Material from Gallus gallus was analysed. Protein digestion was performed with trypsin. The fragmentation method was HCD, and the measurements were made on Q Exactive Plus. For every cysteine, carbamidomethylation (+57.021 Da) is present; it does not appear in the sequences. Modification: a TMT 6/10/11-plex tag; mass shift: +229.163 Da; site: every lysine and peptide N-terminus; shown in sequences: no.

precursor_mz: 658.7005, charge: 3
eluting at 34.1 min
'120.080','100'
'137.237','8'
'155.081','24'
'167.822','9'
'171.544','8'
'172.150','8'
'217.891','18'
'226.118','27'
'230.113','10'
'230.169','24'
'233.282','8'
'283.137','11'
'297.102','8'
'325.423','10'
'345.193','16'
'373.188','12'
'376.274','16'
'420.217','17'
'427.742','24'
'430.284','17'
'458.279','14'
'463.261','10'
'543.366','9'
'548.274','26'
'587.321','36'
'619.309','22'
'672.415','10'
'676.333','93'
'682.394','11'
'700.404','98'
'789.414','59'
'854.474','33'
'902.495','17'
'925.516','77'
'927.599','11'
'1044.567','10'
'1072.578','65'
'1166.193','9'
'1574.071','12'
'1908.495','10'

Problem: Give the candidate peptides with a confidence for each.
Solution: DIELPGAFILGAGAASSR
Match probability: 99%
Could also be: none close

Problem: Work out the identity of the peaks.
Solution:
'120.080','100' F immonium
'137.237','8' ?
'155.081','24' internal PG
'167.822','9' ?
'171.544','8' ?
'172.150','8' ?
'217.891','18' ?
'226.118','27' internal PGA
'230.113','10' internal AAS
'230.169','24' intact tag
'233.282','8' ?
'283.137','11' ?
'297.102','8' ?
'325.423','10' ?
'345.193','16' b1
'373.188','12' ?
'376.274','16' ?
'420.217','17' y4
'427.742','24' ?
'430.284','17' a2
'458.279','14' b2
'463.261','10' y15^3+
'543.366','9' ?
'548.274','26' y6
'587.321','36' b3
'619.309','22' y7
'672.415','10' ?
'676.333','93' y8
'682.394','11' b4-H2O
'700.404','98' b4
'789.414','59' y9
'854.474','33' b6
'902.495','17' y10
'925.516','77' b7
'927.599','11' ?
'1044.567','10' ?
'1072.578','65' b8
'1166.193','9' ?
'1574.071','12' ?
'1908.495','10' ?